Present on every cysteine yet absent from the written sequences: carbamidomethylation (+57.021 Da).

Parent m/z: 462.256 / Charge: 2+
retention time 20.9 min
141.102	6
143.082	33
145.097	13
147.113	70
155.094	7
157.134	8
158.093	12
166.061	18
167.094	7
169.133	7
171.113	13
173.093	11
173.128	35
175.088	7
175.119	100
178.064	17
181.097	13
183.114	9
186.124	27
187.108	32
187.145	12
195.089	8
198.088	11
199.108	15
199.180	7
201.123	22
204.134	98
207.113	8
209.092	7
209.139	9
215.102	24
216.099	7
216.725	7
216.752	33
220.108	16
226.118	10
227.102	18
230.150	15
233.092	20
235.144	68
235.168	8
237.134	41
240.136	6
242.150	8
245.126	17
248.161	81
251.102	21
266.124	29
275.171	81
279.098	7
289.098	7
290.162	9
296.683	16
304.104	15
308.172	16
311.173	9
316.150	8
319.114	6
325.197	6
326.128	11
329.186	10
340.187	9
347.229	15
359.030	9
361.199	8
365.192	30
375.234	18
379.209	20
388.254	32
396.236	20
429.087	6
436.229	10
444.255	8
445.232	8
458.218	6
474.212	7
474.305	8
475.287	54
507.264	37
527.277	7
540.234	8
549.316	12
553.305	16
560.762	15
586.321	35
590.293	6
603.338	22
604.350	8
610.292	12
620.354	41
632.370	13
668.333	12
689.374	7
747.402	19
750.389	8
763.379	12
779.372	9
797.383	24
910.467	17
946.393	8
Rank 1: LGHGALAER
Probability: 0.80
Alternative assignments: none
Precursor neutral mass: 922.497 Da
Fragment assignments:
158.093: y(1)-NH3
171.113: b(2)
175.119: y(1)
290.162: b(3)-H2O
308.172: b(3)
365.192: b(4)
436.229: b(5)
549.316: b(6)
620.354: b(7)

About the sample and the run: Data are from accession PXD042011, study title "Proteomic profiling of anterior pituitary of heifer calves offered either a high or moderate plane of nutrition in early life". The sample was prepared from Bos taurus. Experimental condition: material: anterior pituitary; time: 21 weeks of age. Digest: trypsin. Setup: Q Exactive HF, HCD.